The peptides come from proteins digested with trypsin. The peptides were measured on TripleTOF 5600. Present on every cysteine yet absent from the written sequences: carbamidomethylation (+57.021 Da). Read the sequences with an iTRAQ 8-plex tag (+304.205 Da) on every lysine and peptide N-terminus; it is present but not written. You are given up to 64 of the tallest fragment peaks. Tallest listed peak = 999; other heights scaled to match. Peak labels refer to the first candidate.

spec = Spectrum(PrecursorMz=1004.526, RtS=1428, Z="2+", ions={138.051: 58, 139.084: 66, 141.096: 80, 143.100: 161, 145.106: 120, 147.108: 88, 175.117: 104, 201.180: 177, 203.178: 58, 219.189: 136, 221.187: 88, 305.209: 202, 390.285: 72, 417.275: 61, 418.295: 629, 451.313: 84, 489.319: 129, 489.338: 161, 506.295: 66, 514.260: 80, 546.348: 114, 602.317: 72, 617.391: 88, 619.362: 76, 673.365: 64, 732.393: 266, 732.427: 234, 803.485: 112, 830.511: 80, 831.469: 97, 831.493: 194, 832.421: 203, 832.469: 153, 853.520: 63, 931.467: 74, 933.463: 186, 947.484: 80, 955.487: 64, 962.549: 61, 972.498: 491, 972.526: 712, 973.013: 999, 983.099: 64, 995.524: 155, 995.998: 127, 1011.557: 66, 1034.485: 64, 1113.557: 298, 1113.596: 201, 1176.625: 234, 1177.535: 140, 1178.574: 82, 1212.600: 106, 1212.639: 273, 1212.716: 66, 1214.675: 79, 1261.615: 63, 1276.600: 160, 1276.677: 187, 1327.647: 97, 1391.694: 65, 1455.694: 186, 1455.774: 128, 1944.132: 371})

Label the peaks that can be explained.
972.526 → precursor-CH4SO++
418.295 → b_1
1212.639 → y_11-CH4SO
732.427 → b_5
831.493 → b_6
933.463 → y_8
489.338 → b_2
995.524 → precursor-H2O++
995.998 → precursor-NH3++
546.348 → b_3
803.485 → a_6
175.117 → y_1
617.391 → b_4
514.260 → y_4-NH3
602.317 → y_5
673.365 → y_6

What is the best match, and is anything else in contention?
1. IAGADVPM[Oxidation]PYAANLER (99%)